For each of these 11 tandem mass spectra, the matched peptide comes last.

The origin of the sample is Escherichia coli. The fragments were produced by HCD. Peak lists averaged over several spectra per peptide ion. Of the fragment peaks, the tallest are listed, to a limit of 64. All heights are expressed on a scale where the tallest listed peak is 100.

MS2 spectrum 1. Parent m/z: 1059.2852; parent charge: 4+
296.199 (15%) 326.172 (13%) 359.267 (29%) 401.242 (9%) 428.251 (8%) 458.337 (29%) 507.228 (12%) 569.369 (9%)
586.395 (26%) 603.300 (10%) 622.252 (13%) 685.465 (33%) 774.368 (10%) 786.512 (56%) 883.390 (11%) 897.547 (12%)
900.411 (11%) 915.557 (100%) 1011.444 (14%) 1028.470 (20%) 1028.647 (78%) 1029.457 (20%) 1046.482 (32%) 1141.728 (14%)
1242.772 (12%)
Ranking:
1) VTLSSDGNGSQPFFDDEGNLTHIGVAGFETLLETVQVLVK - highly likely
Formula: C188H293N47O64; Monoisotopic mass: 4233.1117 Da; From protein: Isoaspartyl dipeptidase (iadA, P39377)
Peak assignments:
y3 359.267
y4 458.337
y5 586.395
y6 685.465
y7 786.512
y8 915.557
y9 1028.647
y10 1141.728
y11 1242.772
b4 401.242
b6 603.300
b8 774.368
b11 1046.482
y5-NH3 569.369
y8-H2O 897.547
b3-H2O 296.199
b10-H2O 900.411
b11-H2O 1028.470
b11-NH3 1029.457
int(TVQV) 428.251
int(PFFD) 507.228
int(PFFDD) 622.252

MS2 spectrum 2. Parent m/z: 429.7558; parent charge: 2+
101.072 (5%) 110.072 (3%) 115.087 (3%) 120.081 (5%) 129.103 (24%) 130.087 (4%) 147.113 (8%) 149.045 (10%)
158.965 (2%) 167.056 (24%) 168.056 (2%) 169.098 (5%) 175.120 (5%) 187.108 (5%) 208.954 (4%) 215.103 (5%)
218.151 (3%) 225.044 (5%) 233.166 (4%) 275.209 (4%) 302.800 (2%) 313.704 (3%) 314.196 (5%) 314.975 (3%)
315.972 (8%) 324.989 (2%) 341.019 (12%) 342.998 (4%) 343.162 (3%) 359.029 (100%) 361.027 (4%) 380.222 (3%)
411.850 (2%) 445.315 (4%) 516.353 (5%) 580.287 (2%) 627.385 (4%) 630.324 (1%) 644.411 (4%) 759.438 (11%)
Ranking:
1) VDQAGLKK - almost certain
Formula: C37H67N11O12; Monoisotopic mass: 857.4971 Da; From protein: PTS system glucose-specific EIICB component (ptsG, P69786)
Peak assignments:
y1 147.113
y2 275.209
y4 445.315
y5 516.353
y6 644.411
y7 759.438
y7^2 380.222
b2 215.103
b3 343.162
y1-H2O 129.103
y1-NH3 130.087
y6-NH3 627.385
y6-NH3^2 314.196
a2 187.108
immonium Q 101.072

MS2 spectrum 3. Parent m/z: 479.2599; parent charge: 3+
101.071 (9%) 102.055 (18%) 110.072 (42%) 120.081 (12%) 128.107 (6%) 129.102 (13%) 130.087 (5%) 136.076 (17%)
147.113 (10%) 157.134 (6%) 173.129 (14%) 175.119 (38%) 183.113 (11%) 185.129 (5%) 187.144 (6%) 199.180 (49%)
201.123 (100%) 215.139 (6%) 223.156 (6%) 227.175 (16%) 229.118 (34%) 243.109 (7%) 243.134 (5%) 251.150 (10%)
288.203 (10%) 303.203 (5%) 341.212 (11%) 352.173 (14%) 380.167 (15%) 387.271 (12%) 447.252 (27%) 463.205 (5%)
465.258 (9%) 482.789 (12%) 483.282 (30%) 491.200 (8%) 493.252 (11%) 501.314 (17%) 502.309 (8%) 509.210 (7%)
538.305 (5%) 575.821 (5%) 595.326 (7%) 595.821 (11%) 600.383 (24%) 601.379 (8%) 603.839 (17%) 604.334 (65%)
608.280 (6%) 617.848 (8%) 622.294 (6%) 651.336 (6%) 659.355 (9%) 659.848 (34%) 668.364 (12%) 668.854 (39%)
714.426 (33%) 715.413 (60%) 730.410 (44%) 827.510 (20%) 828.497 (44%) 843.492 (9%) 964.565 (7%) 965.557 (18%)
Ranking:
1) VEGGQHLN(deam)VNVLR - highly likely
Formula: C61H102N20O20; Monoisotopic mass: 1434.7579 Da; From protein: Autonomous glycyl radical cofactor (grcA, P68066)
Peak assignments:
y1 175.119
y2 288.203
y3 387.271
y4 501.314
y5 600.383
y6 715.413
y7 828.497
y8 965.557
y8^2 483.282
y10^2 575.821
y11^2 604.334
y12^2 668.854
b2 229.118
b6 608.280
y11-NH3^2 595.821
y12-H2O^2 659.848
a2 201.123
int(HL-CO) 223.156
int(GGQ) 243.109
int(HL) 251.150
int(GGQH) 380.167
immonium Q 101.071
immonium E 102.055
immonium H 110.072
y5 iso1 601.379

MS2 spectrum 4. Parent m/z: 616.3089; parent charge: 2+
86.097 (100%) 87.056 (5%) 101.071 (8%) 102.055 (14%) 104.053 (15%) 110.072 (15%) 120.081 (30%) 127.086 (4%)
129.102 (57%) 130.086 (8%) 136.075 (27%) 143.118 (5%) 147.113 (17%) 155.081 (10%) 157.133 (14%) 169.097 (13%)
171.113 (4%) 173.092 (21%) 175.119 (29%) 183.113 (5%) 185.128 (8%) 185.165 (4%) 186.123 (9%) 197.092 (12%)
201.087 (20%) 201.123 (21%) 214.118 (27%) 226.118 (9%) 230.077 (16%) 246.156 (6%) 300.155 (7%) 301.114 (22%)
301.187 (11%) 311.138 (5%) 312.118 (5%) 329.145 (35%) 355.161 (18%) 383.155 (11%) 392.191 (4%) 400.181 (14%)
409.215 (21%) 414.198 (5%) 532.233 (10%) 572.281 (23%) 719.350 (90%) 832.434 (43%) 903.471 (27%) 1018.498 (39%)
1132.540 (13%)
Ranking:
1) VNDAIFYYAR - almost certain
Formula: C58H82N14O16; Monoisotopic mass: 1230.6033 Da; From protein: Macrolide export protein MacA (macA, P75830)
Peak assignments:
y1 175.119
y2 246.156
y3 409.215
y4 572.281
y5 719.350
y6 832.434
y7 903.471
y8 1018.498
y9 1132.540
b2 214.118
b3 329.145
b4 400.181
y3-NH3 392.191
b2-NH3 197.092
b3-H2O 311.138
b3-NH3 312.118
b4-NH3 383.155
a2 186.123
int(AI-CO) 157.133
int(AI) 185.128
int(ND) 230.077
int(DAI) 300.155
int(NDA) 301.114
int(NDAI) 414.198
immonium L/I 86.097
immonium N 87.056
immonium F 120.081
immonium Y 136.075

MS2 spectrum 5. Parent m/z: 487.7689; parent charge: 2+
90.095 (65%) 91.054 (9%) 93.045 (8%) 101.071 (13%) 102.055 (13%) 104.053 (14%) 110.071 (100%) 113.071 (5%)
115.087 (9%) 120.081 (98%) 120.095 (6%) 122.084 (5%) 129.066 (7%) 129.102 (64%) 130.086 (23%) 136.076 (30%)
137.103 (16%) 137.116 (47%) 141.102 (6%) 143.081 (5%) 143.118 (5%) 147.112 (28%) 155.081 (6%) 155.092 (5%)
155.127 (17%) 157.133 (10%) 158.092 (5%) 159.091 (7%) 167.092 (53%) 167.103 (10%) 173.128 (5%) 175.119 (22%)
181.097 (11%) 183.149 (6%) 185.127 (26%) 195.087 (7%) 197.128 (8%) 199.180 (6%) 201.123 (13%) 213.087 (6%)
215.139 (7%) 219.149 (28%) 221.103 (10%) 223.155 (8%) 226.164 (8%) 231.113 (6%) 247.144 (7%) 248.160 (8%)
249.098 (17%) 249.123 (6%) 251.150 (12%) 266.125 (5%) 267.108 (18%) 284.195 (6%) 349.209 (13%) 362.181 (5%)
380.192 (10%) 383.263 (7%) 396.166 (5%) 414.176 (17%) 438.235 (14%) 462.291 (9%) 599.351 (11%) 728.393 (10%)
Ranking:
1) VFEHITTK - almost certain
Formula: C45H71N11O13; Monoisotopic mass: 973.5233 Da; From protein: Dihydroorotase (pyrC, P05020)
Peak assignments:
y1 147.112
y2 248.160
y3 349.209
y4 462.291
y5 599.351
y6 728.393
y7^2 438.235
b2 247.144
y1-H2O 129.102
y1-NH3 130.086
a2 219.149
int(EHI-H2O) 362.181
int(EHI) 380.192
int(FEH-H2O) 396.166
int(FEH) 414.176
immonium E 102.055
immonium H 110.071
immonium F 120.081

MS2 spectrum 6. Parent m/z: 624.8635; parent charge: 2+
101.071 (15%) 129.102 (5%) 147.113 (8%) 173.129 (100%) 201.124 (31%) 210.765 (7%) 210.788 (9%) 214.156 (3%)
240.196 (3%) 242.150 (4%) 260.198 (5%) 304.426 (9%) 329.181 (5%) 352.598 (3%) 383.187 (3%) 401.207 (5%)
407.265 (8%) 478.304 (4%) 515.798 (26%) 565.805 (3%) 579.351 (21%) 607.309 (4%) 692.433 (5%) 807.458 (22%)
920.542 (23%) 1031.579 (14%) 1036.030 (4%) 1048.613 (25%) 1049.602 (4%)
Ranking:
1) TVQLDITAFLK - almost certain
Formula: C58H97N13O17; Monoisotopic mass: 1247.7125 Da
Peak assignments:
y1 147.113
y2 260.198
y3 407.265
y4 478.304
y5 579.351
y6 692.433
y7 807.458
y8 920.542
y9 1048.613
b2 201.124
b3 329.181
y1-H2O 129.102
y9-NH3 1031.579
y9-H2O^2 515.798
a2 173.129
int(QL-CO) 214.156
int(QL) 242.150
int(DITA) 401.207
immonium Q 101.071
y9 iso1 1049.602

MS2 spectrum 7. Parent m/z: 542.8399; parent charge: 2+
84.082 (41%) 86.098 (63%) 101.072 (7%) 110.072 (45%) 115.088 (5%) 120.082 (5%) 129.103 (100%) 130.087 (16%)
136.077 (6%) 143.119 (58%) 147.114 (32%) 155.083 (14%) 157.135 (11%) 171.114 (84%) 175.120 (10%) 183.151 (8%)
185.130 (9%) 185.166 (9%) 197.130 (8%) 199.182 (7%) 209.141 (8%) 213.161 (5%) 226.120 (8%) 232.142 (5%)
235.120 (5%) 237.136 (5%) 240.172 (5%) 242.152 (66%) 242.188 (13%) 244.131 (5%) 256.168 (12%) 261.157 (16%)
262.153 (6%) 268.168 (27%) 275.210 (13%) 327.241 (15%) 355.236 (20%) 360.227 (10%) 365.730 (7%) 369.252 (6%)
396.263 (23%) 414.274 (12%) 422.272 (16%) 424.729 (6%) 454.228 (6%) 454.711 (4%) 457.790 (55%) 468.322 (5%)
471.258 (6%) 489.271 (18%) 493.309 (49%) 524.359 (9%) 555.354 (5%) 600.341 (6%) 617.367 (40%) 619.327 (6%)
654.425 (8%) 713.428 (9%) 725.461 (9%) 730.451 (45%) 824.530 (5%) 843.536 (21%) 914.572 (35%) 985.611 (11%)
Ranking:
1) VAALIKEVNK - almost certain
Formula: C49H89N13O14; Monoisotopic mass: 1083.6652 Da; From protein: Small ribosomal subunit protein bS16 (rpsP, P0A7T3)
Peak assignments:
y1 147.114
y2 261.157
y3 360.227
y4 489.271
y5 617.367
y6 730.451
y6^2 365.730
y7 843.536
y7^2 422.272
y8 914.572
y8^2 457.790
y9 985.611
y9^2 493.309
b2 171.114
b3 242.152
b4 355.236
b5 468.322
b7 725.461
b8 824.530
y1-H2O 129.103
y1-NH3 130.087
y2-NH3 244.131
y4-H2O 471.258
y5-NH3 600.341
y6-NH3 713.428
a2 143.119
a4 327.241
int(AL-CO) 157.135
int(AL) 185.130
int(IK) 242.188
int(AAL) 256.168
int(AALI) 369.252
immonium K-NH3 84.082
immonium L/I 86.098

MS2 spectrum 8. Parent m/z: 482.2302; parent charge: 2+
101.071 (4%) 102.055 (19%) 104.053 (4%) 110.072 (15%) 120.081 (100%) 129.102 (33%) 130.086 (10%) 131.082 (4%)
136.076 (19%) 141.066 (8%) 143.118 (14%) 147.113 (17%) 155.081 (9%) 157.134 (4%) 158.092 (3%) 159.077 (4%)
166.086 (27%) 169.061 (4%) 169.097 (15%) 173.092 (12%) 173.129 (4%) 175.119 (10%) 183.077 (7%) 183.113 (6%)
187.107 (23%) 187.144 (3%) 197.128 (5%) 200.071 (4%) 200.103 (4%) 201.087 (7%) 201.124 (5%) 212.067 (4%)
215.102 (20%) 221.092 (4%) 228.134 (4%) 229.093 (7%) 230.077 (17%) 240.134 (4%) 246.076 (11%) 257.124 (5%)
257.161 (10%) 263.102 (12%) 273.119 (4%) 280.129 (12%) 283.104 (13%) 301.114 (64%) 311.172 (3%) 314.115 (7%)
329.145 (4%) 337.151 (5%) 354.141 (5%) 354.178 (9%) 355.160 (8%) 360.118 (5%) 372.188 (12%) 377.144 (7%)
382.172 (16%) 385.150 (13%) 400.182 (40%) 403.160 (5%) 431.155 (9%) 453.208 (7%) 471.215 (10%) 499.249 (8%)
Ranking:
1) VDGGAVANNF - almost certain
Formula: C41H62N12O15; Monoisotopic mass: 962.4458 Da; From protein: Glycerol kinase (glpK, P0A6F3)
Peak assignments:
y1 166.086
y2 280.129
b2 215.102
b4 329.145
b5 400.182
b6 499.249
y2-NH3 263.102
y3-NH3 377.144
b5-H2O 382.172
a2 187.107
a5 372.188
int(GAV) 228.134
int(DGG) 230.077
int(DGGA) 301.114
immonium F 120.081

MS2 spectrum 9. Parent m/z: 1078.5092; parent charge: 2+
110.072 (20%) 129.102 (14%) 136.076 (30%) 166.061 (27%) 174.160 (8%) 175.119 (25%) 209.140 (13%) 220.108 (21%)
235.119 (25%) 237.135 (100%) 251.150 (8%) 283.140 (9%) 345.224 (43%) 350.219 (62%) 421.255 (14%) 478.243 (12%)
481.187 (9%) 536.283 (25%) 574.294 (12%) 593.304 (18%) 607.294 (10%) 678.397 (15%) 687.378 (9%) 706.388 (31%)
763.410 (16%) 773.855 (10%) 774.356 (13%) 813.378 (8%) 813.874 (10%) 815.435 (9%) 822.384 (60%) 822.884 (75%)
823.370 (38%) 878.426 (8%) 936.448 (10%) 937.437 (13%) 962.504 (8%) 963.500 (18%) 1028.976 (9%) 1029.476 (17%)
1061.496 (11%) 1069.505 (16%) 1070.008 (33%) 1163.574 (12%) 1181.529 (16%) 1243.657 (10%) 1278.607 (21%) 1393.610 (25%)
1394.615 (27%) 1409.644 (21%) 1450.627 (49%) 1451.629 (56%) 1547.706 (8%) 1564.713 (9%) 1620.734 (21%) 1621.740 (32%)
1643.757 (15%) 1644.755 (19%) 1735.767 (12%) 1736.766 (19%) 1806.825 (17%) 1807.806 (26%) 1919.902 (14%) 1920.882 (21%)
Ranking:
1) VHLADGLGPDNMLSEEAMTR - almost certain
Formula: C89H146N26O32S2; Monoisotopic mass: 2155.0038 Da; From protein: Exopolyphosphatase (ppx, P0AFL6)
Peak assignments:
y1 175.119
y4 478.243
y8 936.448
y10 1181.529
y12 1393.610
y13 1450.627
y15 1620.734
y16 1735.767
y19^2 1028.976
b2 237.135
b3 350.219
b4 421.255
b5 536.283
b6 593.304
b7 706.388
b8 763.410
y14-NH3^2 773.855
a2 209.140
a7 678.397
precursor-H2O^2 1069.505
int(HL) 251.150
immonium H 110.072
y14-NH3^2 iso1 774.356
y19^2 iso1 1029.476
precursor-H2O^2 iso1 1070.008
y12 iso1 1394.615
y13 iso1 1451.629
y15 iso1 1621.740
y16 iso1 1736.766

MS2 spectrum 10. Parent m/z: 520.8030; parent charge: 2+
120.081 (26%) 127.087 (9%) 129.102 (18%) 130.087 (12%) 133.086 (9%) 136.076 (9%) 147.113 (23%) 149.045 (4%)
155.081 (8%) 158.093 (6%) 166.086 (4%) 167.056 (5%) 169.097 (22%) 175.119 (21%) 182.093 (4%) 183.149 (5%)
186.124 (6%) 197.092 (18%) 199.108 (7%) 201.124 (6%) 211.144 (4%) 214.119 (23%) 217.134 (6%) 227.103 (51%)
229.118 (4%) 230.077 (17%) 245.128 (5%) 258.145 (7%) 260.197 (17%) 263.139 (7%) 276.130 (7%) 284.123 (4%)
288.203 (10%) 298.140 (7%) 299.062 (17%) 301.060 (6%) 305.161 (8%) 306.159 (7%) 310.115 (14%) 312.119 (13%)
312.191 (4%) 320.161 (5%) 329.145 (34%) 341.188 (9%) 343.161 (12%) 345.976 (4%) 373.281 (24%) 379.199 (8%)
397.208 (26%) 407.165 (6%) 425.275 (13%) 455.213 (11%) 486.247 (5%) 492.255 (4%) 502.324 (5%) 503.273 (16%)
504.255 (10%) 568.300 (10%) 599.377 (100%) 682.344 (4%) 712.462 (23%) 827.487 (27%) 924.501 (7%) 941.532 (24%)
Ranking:
1) VNDLPELLK - almost certain
Formula: C47H81N11O15; Monoisotopic mass: 1039.5914 Da; From protein: Inorganic pyrophosphatase (ppa, P0A7A9)
Peak assignments:
y1 147.113
y2 260.197
y3 373.281
y4 502.324
y5 599.377
y6 712.462
y7 827.487
y8 941.532
b2 214.119
b3 329.145
y1-H2O 129.102
y1-NH3 130.087
y8-NH3 924.501
b2-NH3 197.092
b3-NH3 312.119
a2 186.124
int(LP-CO) 183.149
int(PE-CO) 199.108
int(DL-CO) 201.124
int(LP) 211.144
int(PE) 227.103
int(DL) 229.118
int(ND) 230.077
int(NDL) 343.161
int(DLPE) 455.213

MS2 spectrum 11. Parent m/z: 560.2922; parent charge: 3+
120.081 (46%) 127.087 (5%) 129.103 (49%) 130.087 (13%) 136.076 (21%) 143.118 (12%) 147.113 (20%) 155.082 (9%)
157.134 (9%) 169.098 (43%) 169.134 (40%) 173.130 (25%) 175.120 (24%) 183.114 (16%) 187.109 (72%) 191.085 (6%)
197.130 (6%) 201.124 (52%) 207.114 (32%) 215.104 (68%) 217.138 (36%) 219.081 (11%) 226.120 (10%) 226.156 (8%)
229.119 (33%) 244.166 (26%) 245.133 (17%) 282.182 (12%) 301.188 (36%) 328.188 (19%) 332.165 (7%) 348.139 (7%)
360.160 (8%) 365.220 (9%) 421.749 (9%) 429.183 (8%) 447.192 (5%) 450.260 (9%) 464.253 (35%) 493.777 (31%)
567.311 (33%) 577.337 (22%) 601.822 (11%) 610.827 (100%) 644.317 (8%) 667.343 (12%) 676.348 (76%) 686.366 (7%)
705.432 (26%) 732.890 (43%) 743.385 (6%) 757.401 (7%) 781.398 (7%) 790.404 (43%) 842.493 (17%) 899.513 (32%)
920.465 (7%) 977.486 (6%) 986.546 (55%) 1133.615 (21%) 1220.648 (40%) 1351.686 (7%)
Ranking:
1) VDLMSFSGHKIYGPK - almost certain
Formula: C77H119N19O21S; Monoisotopic mass: 1677.8549 Da; From protein: Cysteine desulfurase IscS (iscS, P0A6B7)
Peak assignments:
y1 147.113
y2 244.166
y3 301.188
y4 464.253
y5 577.337
y6 705.432
y7 842.493
y7^2 421.749
y8 899.513
y8^2 450.260
y9 986.546
y9^2 493.777
y10 1133.615
y10^2 567.311
y11 1220.648
y11^2 610.827
y12 1351.686
y12^2 676.348
y13^2 732.890
y14^2 790.404
b2 215.104
b3 328.188
y1-H2O 129.103
y1-NH3 130.087
y2-H2O 226.156
y11-H2O^2 601.822
y12-H2O^2 667.343
y14-H2O^2 781.398
a2 187.109
int(GP-CO) 127.087
int(GP) 155.082
int(MS-CO) 191.085
int(DL-CO) 201.124
int(LM-CO) 217.138
int(MS) 219.081
int(DL) 229.119
int(LM) 245.133
int(LMS) 332.165
int(DLM) 360.160
int(FSGH) 429.183
int(DLMS) 447.192
immonium F 120.081
immonium Y 136.076